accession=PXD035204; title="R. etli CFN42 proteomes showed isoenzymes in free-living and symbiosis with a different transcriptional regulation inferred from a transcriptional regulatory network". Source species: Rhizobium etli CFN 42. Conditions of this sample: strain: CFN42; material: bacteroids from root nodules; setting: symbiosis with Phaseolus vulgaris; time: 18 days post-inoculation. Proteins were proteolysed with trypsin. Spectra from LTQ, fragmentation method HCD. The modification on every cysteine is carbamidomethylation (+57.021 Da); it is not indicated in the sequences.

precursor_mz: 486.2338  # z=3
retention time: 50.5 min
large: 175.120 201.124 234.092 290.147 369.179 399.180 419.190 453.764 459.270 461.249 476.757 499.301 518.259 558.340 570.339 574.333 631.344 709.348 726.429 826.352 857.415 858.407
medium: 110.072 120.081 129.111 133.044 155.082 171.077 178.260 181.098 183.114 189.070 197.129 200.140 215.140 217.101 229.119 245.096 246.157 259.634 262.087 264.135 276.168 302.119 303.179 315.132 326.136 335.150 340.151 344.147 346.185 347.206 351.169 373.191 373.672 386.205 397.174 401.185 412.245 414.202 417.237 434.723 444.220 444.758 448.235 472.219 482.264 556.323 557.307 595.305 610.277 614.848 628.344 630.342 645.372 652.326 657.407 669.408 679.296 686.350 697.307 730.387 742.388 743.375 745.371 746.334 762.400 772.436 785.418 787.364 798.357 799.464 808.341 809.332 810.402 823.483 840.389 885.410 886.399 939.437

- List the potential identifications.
  FNHPNSEIVEDR
Confidence: 99%

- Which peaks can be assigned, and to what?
  518.259 is y4, 419.190 is y3, 175.120 is y1, 631.344 is y5, 826.352 is b7, 290.147 is y2, 399.180 is b3, 245.096 is b2-NH3, 120.081 is imm. F, 808.341 is b7-H2O, 110.072 is imm. H, 939.437 is b8, 697.307 is b6, 326.136 is internal-VED-H2O, 679.296 is b6-H2O, 809.332 is b7-NH3, 610.277 is b5, 798.357 is a7, 344.147 is internal-VED, 259.634 is y4(2+), 340.151 is b6-H2O(2+)
Likely interfering peptide: AGADVVINGR/2 at m/z 486.27, with 315.132 is b4, 346.185 is y3, 414.202 is b5, 459.270 is y4, 558.340 is y5, 657.407 is y6, 772.436 is y7